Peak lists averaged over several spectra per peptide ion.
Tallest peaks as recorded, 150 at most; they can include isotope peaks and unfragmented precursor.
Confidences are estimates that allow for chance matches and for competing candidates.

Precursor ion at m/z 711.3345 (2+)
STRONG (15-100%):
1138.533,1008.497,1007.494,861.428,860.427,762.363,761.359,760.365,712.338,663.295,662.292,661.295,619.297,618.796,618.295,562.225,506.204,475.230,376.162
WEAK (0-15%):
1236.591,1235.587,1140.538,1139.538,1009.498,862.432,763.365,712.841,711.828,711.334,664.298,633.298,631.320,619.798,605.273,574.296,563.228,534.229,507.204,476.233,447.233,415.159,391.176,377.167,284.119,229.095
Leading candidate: DAPMFVVGVN(+0.98)EDK (99%)
PTMs: deamidation on N10 | Formula: C62H96N14O22S | Theoretical neutral mass: 1420.6544 Da | Bonds covered: 9 of 12 | Stretches of unproven order: D1-A2, E11-K13
Marked peaks:
ion	m/z
y11^2	618.295
y7	761.359
y6	662.292
y11^2 13C	618.796
y9	1007.494
y8	860.427
y9 13C	1008.497
y7 13C	762.363
y11^2 13C2	619.297
y4	506.204
y6 13C	663.295
y8 13C	861.428
b6	661.295
internal PMF	376.162
internal PMFV	475.230
prec^2 13C2	712.338
b7	760.365
b5	562.225
y10	1138.533
prec^2 13C3	712.841
prec^2 13C	711.828
prec^2	711.334
internal PMFVV	574.296
y10 13C	1139.538
y9 13C2	1009.498
b3	284.119
b4	415.159
y5	605.273
y11^2 13C3	619.798
y11	1235.587
y6 13C2	664.298
y7 13C2	763.365
b5 13C	563.228
internal PM	229.095
internal PMFV 13C	476.233
y11 13C	1236.591
y4 13C	507.204
y8 13C2	862.432
y3	391.176
y10 13C2	1140.538
internal PMF 13C	377.167
a6	633.298
internal PMFVVG	631.320
a5	534.229

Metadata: Biological source: Zea mays. Dissociation method: CID.